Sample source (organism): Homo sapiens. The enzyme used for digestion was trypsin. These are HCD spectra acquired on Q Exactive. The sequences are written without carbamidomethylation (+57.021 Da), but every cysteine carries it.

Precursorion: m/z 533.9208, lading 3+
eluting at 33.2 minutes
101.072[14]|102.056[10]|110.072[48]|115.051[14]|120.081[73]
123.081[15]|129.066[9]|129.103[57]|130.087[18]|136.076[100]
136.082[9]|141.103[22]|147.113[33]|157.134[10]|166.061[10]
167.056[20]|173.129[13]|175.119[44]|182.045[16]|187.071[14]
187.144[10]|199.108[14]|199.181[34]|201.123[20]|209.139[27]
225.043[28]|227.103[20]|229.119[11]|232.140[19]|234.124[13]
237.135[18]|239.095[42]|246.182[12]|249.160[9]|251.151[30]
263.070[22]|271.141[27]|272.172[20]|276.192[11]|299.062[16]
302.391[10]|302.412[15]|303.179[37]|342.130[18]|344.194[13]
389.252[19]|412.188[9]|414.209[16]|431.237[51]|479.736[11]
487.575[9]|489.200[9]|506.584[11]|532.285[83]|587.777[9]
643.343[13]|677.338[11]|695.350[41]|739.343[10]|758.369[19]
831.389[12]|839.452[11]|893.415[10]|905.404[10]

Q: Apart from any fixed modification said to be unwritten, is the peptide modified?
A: The answer is yes: a diglycine remnant of ubiquitin on K2 and oxidation on M7.

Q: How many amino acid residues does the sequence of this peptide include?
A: It has 13 residues.

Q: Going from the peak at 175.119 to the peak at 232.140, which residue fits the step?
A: Gap: 57.021 | Match: glycine (G) | Residue mass: 57.021

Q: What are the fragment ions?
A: 175.119 = y1+, 232.140 = y2+, 303.179 = y3+, 431.237 = y4+, 532.285 = y5+, 695.350 = y6+, 344.194 = b2+, 643.343 = b5+, 758.369 = b6+, 905.404 = b7+, 414.209 = y4-NH3+, 677.338 = y6-H2O+, 893.415 = y8-CH4SO+, 101.072 = imm(Q), 136.076 = imm(Y)

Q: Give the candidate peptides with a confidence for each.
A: {"TK(gg)DAIDM(ox)YTQAGR": 0.99}

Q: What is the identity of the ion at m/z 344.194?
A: At m/z 344.194: b2+, corresponding to the first 2 residues (TK), charge 1+.

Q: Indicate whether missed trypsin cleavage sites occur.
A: Zero missed sites.

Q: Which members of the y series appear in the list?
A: y1, y2, y3, y4, y5 and y6.